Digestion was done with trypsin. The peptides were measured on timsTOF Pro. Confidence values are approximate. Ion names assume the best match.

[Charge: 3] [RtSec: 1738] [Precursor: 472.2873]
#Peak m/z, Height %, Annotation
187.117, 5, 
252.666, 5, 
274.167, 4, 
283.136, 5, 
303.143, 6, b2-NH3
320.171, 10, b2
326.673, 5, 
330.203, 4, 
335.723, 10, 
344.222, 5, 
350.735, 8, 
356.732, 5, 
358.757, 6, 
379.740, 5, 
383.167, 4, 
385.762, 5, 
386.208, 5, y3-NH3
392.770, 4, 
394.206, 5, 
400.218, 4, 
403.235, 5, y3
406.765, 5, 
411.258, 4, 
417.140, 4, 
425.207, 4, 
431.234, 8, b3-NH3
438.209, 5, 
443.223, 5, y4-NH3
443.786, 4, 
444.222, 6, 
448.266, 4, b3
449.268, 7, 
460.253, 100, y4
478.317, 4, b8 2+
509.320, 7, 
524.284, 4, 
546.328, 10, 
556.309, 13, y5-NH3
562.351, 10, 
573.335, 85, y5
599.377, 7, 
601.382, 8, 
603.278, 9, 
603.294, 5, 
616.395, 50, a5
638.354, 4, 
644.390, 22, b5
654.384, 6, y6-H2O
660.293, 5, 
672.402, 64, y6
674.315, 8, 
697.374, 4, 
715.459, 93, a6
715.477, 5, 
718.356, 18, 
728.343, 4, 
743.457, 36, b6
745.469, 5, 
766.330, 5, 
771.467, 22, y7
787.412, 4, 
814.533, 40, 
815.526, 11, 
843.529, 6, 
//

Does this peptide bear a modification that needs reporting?
No.

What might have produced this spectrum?
YRKPVVVIGIDR
Certainty: 0.99

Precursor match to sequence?
-3.9 ppm, based on a calculated m/z of 472.2891.

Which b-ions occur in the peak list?
b2, b3, b5, b6 and b8.

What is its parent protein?
Single-stranded-DNA-specific exonuclease RecJ (recJ, A0A0H3C6L4), residues 403 to 414.